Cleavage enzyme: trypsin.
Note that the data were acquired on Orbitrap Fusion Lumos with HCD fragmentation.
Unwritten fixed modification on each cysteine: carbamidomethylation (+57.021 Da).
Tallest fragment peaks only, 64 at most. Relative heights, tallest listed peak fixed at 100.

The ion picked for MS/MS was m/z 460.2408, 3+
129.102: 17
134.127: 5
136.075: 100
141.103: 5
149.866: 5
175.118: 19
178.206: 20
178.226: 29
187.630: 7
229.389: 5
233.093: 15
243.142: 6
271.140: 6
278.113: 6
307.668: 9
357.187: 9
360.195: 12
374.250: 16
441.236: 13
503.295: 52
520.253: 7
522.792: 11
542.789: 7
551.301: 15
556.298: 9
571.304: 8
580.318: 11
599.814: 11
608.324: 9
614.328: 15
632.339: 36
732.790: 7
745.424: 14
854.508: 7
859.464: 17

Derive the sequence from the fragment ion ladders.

From precursor m/z 460.2408 and charge 3+, the neutral mass comes to 1377.701 Da.

y fragments, read from the C-terminus, starting with one water and one proton (19.018):
y1 175.118: +156.100 = R
y3 374.250: +199.132 = a gap that could be A + K
y4 503.295: +129.045 = E
y5 632.339: +129.044 = E
y6 745.424: +113.085 = L/I
y7 859.464: +114.040 = N
From the last y ion to the intact peptide (MH+): 519.24 = a gap of unknown composition

Starting from a proton (1.007), the b series reads from the N-terminus:
b2 278.113: +277.106 = a gap that could be N + Y
b? 520.253: +242.140 = a gap that could be E + L/I, or K + N

Sequence with mass gaps: [277.106 Da][242.140 Da]NLEE[199.132 Da]R. Mass does not tell L from I, so L stands for either.

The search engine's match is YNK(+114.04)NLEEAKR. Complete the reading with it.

Gap 277.106 -> YN (277.106)
Gap 242.140 -> K(+114.04) (242.138)
Gap 199.132 -> AK (199.132)
The whole peptide comes to 1377.700 Da, against 1377.701 measured.

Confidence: 99%
Assignments: 136.075 immonium Y, 175.118 y1, 187.630 y3²⁺, 243.142 y4-H2O²⁺, 278.113 b2, 307.668 y5-H2O²⁺, 357.187 int. NK(+114.04), 374.250 y3, 503.295 y4, 520.253 b3, 542.789 y8-NH3²⁺, 551.301 y8²⁺, 599.814 y9-NH3²⁺, 608.324 y9²⁺, 614.328 y5-H2O, 632.339 y5, 745.424 y6, 859.464 y7